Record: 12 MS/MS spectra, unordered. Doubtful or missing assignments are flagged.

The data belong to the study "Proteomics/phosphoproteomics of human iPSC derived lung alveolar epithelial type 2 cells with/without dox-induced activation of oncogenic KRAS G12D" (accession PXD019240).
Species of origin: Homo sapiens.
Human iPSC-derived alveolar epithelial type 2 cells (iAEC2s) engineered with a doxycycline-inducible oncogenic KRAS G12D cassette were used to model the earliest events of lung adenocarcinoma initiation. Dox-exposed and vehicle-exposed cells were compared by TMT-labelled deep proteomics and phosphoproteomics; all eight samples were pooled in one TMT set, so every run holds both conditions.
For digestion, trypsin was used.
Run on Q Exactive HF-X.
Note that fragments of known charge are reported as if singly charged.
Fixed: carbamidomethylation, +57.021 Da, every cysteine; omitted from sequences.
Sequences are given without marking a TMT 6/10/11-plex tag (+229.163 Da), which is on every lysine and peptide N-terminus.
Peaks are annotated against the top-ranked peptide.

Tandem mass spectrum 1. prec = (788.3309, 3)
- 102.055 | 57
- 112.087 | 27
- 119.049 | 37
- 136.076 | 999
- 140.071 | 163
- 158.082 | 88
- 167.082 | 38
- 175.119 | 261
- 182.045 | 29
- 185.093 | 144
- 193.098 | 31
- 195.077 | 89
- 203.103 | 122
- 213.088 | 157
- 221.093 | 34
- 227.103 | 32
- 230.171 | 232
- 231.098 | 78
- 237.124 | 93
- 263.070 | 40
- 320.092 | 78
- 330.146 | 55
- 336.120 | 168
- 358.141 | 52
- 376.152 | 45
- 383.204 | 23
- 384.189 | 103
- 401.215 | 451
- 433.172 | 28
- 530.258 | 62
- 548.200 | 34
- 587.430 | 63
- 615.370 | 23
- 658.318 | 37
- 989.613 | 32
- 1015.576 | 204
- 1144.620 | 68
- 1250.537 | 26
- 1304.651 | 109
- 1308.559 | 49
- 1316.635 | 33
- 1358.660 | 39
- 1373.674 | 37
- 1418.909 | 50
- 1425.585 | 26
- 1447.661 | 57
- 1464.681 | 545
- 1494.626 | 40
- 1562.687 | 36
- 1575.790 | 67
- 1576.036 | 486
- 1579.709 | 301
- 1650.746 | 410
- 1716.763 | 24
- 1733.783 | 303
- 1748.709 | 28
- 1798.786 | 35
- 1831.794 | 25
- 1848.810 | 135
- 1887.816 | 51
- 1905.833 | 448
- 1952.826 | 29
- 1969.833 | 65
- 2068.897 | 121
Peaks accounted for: none
Leading candidate: no confident match

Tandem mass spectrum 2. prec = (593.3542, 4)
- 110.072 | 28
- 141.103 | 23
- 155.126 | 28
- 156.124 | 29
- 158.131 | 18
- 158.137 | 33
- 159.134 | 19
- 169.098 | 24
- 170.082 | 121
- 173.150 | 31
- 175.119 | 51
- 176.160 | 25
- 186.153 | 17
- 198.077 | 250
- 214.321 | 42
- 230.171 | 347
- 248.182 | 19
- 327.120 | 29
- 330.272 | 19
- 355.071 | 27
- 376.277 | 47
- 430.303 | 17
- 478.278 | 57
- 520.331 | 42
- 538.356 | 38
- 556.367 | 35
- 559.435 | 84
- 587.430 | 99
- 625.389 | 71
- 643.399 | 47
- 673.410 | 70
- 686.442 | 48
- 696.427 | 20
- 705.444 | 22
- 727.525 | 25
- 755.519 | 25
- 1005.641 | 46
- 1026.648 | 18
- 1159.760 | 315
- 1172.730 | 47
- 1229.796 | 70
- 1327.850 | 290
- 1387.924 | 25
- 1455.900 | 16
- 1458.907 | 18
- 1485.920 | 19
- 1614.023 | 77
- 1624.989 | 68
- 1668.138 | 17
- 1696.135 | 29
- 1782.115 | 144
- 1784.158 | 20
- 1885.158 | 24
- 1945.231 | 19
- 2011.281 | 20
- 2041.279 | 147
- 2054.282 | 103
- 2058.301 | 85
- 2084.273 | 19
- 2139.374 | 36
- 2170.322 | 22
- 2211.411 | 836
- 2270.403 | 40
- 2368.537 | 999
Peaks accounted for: none
Leading candidate: no peptide assigned

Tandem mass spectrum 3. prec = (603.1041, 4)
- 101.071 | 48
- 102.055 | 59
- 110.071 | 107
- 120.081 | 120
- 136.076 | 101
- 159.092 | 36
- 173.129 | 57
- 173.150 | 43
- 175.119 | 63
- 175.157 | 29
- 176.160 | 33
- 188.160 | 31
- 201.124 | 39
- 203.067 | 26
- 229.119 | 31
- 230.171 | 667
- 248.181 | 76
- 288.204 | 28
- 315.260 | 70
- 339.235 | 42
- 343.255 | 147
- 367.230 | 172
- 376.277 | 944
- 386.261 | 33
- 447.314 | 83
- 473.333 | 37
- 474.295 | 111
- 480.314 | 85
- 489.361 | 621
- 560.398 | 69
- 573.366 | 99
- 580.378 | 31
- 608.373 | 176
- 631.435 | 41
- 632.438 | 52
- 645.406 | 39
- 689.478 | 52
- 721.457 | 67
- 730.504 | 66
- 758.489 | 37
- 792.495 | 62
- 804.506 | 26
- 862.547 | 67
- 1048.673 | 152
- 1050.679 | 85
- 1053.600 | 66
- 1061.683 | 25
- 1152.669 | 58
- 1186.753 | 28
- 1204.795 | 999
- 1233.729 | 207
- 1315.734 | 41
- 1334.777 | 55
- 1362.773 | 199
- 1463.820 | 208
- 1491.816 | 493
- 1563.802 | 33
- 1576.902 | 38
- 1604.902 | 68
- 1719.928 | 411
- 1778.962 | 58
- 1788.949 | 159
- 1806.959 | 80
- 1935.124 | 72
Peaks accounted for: none
Leading candidate: no peptide assigned

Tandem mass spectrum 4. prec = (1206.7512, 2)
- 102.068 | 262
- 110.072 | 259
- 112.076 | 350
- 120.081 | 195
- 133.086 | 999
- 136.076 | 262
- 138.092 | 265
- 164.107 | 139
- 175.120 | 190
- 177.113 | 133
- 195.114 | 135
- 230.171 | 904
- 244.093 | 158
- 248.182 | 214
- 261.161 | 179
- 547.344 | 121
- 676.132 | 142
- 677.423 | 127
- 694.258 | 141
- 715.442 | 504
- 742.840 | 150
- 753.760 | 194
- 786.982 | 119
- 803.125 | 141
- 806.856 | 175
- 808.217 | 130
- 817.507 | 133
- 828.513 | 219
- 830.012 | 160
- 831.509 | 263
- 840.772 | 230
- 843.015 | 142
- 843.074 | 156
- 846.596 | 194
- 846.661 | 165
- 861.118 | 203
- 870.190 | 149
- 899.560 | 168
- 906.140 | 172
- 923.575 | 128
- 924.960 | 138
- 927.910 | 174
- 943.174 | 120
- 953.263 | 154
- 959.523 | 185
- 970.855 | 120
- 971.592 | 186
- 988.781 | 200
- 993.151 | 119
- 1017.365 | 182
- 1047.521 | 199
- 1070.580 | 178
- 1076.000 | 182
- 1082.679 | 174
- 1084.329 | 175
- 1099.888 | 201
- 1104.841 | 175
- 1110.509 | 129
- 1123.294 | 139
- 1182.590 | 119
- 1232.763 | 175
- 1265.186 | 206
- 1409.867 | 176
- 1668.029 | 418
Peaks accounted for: none
Leading candidate: none found

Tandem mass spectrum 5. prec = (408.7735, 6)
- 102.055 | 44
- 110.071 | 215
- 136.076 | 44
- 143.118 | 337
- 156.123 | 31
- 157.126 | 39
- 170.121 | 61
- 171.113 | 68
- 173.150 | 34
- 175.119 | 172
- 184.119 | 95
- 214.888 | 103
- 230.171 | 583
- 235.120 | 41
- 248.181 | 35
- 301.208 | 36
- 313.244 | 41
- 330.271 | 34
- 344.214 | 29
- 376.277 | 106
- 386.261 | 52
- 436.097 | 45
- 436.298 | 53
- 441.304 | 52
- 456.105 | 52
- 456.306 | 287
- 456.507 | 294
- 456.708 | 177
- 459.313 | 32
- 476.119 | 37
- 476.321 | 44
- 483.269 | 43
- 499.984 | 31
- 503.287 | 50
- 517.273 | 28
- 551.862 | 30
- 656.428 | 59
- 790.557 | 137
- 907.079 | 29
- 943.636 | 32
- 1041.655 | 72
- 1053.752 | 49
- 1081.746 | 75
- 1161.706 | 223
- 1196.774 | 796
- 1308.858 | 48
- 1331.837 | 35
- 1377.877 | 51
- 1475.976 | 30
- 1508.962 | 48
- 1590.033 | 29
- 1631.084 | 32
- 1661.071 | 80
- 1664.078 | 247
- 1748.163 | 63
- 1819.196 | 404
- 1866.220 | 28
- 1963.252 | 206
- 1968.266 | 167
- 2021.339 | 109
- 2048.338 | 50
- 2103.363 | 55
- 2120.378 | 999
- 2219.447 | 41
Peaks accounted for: none
Leading candidate: unidentified

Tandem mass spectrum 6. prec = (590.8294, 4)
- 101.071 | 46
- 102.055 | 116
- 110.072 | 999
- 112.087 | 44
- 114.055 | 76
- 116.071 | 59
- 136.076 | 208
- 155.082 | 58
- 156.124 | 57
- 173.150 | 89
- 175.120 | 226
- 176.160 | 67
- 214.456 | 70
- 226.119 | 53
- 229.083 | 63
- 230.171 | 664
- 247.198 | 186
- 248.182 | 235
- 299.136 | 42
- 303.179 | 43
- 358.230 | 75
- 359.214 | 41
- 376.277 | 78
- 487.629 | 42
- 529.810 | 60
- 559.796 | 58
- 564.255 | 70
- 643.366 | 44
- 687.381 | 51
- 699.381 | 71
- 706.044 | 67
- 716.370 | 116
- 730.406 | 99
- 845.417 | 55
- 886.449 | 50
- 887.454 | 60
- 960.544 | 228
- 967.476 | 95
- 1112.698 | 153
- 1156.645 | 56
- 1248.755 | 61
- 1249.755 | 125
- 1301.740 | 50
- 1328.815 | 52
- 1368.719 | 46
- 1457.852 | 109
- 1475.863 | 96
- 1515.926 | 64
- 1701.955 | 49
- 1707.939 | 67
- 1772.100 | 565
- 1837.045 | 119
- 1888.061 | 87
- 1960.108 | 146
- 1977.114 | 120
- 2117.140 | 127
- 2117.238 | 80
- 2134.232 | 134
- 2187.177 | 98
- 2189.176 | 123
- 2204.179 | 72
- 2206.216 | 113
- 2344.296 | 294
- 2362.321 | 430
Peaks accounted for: none
Leading candidate: unassigned

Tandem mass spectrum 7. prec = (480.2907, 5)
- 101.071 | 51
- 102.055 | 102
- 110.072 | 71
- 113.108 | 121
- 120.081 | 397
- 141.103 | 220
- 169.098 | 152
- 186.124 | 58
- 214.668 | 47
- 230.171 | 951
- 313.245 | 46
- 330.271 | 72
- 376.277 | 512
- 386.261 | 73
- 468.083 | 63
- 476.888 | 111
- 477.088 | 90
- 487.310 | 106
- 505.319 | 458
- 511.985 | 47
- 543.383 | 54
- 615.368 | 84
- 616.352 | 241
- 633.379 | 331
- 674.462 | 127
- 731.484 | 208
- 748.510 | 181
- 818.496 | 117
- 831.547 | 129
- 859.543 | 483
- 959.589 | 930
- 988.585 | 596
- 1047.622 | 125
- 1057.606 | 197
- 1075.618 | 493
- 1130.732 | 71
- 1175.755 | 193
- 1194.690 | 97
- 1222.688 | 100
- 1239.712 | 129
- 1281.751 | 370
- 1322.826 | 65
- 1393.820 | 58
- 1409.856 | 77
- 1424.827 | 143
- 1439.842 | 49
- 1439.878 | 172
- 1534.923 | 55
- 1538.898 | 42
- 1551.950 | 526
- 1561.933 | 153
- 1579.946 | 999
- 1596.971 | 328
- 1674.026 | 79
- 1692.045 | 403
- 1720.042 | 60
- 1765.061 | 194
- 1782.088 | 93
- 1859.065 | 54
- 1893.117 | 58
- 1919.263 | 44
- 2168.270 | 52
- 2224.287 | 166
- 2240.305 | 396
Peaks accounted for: none
Leading candidate: not identified

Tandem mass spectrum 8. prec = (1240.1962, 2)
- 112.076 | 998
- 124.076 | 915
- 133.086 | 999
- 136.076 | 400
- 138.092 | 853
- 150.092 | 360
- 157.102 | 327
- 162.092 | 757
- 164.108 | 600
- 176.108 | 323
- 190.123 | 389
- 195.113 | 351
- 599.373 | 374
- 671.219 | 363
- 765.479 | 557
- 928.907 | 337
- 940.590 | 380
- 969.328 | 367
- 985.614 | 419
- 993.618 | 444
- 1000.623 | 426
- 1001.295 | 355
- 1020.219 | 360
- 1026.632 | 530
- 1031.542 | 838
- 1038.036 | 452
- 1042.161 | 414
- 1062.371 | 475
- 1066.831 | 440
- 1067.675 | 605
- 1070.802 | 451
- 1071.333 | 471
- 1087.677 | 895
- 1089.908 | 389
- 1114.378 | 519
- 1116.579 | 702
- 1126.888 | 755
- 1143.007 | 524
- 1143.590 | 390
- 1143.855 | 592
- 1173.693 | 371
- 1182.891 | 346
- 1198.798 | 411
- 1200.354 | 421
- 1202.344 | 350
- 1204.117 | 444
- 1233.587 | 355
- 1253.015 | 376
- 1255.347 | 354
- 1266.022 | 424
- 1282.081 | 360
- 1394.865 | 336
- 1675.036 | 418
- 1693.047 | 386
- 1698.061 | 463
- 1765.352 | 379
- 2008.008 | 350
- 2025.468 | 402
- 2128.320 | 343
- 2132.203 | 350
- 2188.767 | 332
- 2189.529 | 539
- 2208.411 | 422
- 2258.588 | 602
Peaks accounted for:
- b6, 1031.542
- Y immonium, 136.076
Leading candidate: LHFFQEVLGASMRALYIVR
Assignment confidence: 60%
Not ruled out: n/a

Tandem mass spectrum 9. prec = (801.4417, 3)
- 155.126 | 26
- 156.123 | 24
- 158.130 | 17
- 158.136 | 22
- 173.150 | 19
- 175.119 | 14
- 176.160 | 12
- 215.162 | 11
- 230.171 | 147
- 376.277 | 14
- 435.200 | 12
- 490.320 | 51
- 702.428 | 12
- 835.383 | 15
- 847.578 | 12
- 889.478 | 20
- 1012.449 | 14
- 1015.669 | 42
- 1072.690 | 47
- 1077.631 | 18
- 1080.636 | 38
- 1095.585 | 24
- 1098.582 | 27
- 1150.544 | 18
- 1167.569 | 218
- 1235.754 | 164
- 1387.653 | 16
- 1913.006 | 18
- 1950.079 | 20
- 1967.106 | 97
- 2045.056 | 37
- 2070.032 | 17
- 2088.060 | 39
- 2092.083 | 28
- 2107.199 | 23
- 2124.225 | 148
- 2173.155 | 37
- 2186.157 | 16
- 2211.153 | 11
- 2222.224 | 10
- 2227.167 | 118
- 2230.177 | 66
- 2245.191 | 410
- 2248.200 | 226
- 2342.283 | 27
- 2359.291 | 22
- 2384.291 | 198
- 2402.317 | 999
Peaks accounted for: none
Leading candidate: not identified

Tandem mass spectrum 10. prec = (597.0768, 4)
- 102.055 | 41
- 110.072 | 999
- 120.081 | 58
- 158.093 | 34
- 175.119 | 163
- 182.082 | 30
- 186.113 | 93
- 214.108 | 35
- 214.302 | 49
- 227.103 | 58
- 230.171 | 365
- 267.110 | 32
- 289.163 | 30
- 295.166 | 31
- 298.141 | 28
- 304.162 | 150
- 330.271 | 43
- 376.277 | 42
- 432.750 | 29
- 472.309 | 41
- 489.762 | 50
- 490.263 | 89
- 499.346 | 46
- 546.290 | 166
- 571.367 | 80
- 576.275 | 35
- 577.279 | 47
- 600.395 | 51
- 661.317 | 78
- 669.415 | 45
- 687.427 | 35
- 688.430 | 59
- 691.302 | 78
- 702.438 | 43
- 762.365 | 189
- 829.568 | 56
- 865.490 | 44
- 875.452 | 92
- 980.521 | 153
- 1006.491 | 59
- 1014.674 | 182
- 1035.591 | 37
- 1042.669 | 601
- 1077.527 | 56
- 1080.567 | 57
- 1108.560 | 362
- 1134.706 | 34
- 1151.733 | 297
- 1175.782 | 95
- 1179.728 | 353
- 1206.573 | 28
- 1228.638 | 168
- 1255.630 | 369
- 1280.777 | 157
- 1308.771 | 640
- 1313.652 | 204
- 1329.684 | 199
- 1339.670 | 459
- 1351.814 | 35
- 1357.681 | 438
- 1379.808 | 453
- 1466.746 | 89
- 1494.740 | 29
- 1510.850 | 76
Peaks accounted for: none
Leading candidate: none found

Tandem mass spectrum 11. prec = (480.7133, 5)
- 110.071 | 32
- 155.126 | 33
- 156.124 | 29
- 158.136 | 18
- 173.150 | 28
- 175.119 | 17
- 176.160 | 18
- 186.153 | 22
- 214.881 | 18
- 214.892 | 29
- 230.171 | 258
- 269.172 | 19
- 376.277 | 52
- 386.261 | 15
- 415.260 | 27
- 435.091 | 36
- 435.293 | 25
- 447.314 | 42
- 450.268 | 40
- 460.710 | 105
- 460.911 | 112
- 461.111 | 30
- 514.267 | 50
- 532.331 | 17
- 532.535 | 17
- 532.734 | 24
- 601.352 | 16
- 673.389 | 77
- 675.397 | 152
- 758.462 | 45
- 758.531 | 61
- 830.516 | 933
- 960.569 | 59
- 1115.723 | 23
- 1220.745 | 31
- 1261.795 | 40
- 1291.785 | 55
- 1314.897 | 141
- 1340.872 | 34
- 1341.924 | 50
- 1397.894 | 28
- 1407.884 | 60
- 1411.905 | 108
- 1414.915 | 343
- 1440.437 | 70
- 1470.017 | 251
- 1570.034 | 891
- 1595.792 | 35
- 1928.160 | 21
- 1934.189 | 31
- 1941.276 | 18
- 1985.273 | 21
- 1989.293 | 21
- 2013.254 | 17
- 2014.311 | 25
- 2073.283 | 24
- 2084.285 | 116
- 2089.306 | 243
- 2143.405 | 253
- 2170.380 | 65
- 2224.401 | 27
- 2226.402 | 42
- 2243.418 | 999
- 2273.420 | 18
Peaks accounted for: none
Leading candidate: no confident match

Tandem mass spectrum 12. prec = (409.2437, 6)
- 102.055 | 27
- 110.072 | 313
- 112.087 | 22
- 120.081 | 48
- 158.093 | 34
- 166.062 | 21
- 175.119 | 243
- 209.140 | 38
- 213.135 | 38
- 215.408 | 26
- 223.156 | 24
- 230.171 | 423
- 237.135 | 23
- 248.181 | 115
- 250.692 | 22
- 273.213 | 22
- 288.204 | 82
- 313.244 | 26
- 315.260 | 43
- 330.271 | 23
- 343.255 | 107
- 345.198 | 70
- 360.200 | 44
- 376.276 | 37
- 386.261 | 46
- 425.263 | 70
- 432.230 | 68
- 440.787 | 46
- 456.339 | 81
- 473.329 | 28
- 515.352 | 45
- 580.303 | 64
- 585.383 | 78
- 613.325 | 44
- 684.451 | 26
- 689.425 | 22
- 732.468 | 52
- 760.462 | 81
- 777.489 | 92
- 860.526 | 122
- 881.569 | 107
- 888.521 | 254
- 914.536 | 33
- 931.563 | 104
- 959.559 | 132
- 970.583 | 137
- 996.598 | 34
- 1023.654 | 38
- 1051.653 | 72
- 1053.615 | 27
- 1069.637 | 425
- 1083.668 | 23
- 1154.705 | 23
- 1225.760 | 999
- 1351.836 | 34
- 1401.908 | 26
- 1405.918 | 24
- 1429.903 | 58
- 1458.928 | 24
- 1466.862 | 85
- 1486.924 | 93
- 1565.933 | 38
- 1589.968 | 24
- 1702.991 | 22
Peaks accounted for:
- y1 +R, 175.119
- y3 +GQ, 360.200
- b1 +I, 343.255
- b2 +L, 456.339
- b3 +E, 585.383
- b4 +V, 684.451
- y1-NH3, 158.093
- y8-CH4SO, 1351.836
- y9-CH4SO, 1466.862
- y10-CH4SO, 1565.933
- y11-CH4SO, 1702.991
- a1, 315.260
- E immonium, 102.055
- H immonium, 110.072
- R-NH3 immonium, 112.087
- whole tag, 230.171
Leading candidate: ILEVHVDKGM[Oxidation]KHGQR
Assignment confidence: 90%
Not ruled out: n/a
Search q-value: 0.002
Species: Homo sapiens